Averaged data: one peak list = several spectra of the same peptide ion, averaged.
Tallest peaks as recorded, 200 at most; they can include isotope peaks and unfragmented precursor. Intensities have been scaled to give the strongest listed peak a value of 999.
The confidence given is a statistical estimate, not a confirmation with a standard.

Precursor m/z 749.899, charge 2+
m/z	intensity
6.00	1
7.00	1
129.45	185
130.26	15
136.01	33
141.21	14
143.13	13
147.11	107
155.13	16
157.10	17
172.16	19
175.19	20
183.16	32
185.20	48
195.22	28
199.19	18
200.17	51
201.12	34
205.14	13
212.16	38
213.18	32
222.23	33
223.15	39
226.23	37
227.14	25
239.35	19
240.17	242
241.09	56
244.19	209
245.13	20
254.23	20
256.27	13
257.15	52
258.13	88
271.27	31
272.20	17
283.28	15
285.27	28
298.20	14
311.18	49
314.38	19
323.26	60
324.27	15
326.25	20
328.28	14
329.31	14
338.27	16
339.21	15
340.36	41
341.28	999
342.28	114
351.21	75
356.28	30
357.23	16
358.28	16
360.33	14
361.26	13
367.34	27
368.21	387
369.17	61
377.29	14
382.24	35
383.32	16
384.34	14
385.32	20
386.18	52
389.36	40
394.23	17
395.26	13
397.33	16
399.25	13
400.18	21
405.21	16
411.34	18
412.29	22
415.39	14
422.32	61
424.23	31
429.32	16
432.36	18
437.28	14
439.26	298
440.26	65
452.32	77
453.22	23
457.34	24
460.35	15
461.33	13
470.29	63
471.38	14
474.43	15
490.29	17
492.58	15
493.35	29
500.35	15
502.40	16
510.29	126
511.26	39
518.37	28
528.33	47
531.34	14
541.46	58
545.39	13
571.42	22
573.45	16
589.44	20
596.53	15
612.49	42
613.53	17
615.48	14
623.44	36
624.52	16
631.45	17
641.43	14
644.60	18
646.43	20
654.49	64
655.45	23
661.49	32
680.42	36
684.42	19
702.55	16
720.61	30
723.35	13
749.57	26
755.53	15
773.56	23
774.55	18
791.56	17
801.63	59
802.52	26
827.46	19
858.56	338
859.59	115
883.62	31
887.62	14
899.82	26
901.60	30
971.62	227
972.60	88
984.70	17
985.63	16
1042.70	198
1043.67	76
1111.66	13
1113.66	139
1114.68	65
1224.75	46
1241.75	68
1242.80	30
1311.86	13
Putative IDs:
* EQQAALGFLAEPPK 0.99
Matched intensity: 61%; Cleavages seen: 12 of 13
Assignments: 341.28 is y3 | 368.21 is b3-H2O | 858.56 is y8 | 439.26 is b4-H2O | 240.17 is b2-H2O | 971.62 is y9 | 244.19 is y2 | 1042.70 is y10 | 1113.66 is y11 | 510.29 is b5-H2O | 859.59 is y8 isotope | 147.11 is y1 | 258.13 is b2 | 972.60 is y9 isotope | 452.32 is y4-H2O | 1043.67 is y10 isotope | 1241.75 is y12 | 1114.68 is y11 isotope | 654.49 is y6 | 470.29 is y4 | 323.26 is y3-H2O | 801.63 is y7 | 541.46 is y5 | 386.18 is b3 | 528.33 is b5 | 1224.75 is y12-NH3 | 226.23 is y2-H2O | 623.44 is b6-H2O | 680.42 is b7-H2O | 1242.80 is y12 isotope | 802.52 is y7 isotope | 457.34 is b4 | 655.45 is y6 isotope | 624.52 is b6-H2O isotope | 471.38 is y4 isotope

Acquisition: Biological source: Zea mays. Ion dissociation was performed by HCD. MS2 resolution: low (0.5 m/z tolerance).